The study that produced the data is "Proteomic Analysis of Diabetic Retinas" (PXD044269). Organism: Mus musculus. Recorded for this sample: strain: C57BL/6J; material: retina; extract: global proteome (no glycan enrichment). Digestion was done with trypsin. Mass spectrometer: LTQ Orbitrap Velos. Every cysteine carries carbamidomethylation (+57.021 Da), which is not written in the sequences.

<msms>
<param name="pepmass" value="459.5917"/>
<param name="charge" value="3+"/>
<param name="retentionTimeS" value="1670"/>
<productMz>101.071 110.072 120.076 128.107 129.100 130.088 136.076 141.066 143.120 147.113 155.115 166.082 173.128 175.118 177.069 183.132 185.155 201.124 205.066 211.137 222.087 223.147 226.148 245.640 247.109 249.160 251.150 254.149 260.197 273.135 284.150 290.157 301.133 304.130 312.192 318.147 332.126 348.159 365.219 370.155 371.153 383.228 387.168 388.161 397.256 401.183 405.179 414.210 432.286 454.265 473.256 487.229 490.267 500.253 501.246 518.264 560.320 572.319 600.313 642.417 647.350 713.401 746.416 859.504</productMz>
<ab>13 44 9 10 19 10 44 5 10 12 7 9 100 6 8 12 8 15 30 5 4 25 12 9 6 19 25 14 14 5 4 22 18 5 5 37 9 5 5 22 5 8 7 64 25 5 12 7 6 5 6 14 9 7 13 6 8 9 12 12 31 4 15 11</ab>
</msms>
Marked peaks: 147.11 y1; 260.20 y2; 397.26 y3; 560.32 y4; 647.35 y5; 746.42 y6; 859.50 y7; 201.12 b2; 348.16 b3; 405.18 b4; 518.26 b5; 130.09 y1-NH3; 387.17 b4-H2O; 454.27 b5-CH4SO; 500.25 b5-H2O; 173.13 a2; 490.27 a5; 304.13 int VM[Oxidation]G; 318.15 int M[Oxidation]GI; 388.16 int SYH; 487.23 int VSYH; 501.25 int SYHI; 110.07 immonium H; 136.08 immonium Y
First choice: TVM[Oxidation]GILVSYHIK, probability 99%
Mods: oxidation on M3
Molecular formula: C63H105N15O17S
Monoisotopic mass: 1375.7534 Da
Intensity explained: 54%
Cleavages seen: 10 of 11
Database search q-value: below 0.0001
Protein match: S-arrestin (Sag, P20443)
Protein positions: 320-331
Taxon: Mus musculus
Measured neutral mass: 1375.753 Da
Stretches of unproven order: T1-V2